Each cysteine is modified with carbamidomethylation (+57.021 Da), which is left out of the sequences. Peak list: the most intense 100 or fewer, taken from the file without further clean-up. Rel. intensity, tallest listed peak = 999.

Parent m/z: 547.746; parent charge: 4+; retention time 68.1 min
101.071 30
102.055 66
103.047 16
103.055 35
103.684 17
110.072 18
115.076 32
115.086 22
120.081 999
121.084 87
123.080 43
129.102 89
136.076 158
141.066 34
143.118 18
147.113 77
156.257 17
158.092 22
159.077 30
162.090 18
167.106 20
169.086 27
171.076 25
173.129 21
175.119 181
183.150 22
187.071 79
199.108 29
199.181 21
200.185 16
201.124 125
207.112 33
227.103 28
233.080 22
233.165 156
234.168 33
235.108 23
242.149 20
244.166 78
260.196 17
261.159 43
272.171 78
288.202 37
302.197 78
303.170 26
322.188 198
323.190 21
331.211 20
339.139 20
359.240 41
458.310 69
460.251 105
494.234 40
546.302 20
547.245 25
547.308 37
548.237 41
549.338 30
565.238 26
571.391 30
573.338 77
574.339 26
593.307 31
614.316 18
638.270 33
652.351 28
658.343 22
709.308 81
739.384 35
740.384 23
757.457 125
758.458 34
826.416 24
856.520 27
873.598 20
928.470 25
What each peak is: 175.12 (y1 +R); 272.17 (y2 +P); 652.35 (y6); 739.38 (y7 +S); 826.42 (y8 +S); 187.07 (b2 +AD); 158.09 (y1-NH3); 159.08 (a2); 102.06 (immonium E); 110.07 (immonium H); 120.08 (immonium F); 121.08 (immonium F isotope); 740.38 (y7 isotope)
What it could be: {"ADDSFNTFFSETSSGSHVPR": "90%"}
Calculated monoisotopic mass: 2186.9505 Da
Matched intensity: 38%
Cleavages seen: 6 of 19
Protein: Tubulin alpha chain (Q5G916)
Position in protein: 45-64

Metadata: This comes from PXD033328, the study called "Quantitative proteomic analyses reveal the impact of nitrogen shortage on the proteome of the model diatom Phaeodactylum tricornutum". Biological source: Phaeodactylum tricornutum. Conditions of this sample: strain: Pt1 CCMP2561; material: cells; time: 7 days. The proteins had been digested by trypsin. Tandem mass spectra were obtained on Q Exactive HF by means of HCD fragmentation.